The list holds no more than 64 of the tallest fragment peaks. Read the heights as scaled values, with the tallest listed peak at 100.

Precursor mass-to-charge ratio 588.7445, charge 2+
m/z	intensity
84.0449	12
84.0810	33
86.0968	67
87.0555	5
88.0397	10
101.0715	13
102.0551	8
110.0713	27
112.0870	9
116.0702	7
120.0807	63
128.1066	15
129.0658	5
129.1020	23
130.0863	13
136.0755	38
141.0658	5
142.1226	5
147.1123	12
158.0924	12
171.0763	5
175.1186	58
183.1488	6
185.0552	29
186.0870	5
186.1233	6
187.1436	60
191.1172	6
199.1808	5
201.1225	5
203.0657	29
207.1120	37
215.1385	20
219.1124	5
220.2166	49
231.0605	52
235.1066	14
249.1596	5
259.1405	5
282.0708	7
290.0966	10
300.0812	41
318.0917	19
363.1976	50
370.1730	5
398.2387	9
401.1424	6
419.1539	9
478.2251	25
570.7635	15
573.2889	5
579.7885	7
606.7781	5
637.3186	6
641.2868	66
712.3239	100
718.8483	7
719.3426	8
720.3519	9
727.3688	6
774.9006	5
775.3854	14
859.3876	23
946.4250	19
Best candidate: DDSFAYDSTR
Estimated confidence: 99%
Other contenders: n/a
Mass error: +1.1 ppm
Matched intensity: 55%
Bond coverage: 7 of 9
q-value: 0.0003
Source protein: Exported protein 3 (PF3D7_1024800, Q8IJF6)
Position in protein: 538-547
Organism: Plasmodium falciparum
Order not shown by the fragments: S8-T9
Assignments:
- a1, 88.0397
- immonium R-NH3, 112.0870
- immonium F, 120.0807
- immonium Y, 136.0755
- y1-NH3, 158.0924
- y1, 175.1186
- internal FA-CO, 191.1172
- a2, 203.0657
- internal SF-CO, 207.1120
- internal FA, 219.1124
- b2, 231.0605
- internal SF, 235.1066
- y2-NH3, 259.1405
- a3, 290.0966
- b3-H2O, 300.0812
- b3, 318.0917
- y3, 363.1976
- y4, 478.2251
- y5, 641.2868
- y6, 712.3239
- y7, 859.3876
- y8, 946.4250

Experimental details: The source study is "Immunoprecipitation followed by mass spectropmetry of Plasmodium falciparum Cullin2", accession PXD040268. The biological source of the sample is Plasmodium falciparum 3D7. Saponin-isolated parasites lysed in NP-40 buffer, anti-HA immunoprecipitation with protein A/G beads, SDS elution, in-gel stacking, trypsin digestion; LC-MS/MS on Q Exactive HF with HCD fragmentation. Sample details: material: asexual blood-stage parasites (saponin-isolated); genotype: PfCullin-2-cDDHA knock-in (HA-tagged); treatment: bait PfCullin-2-HA; extract: anti-HA immunoprecipitate. Peptides were produced with trypsin as the protease. For these measurements the instrument was Q Exactive HF and fragmentation was done by HCD.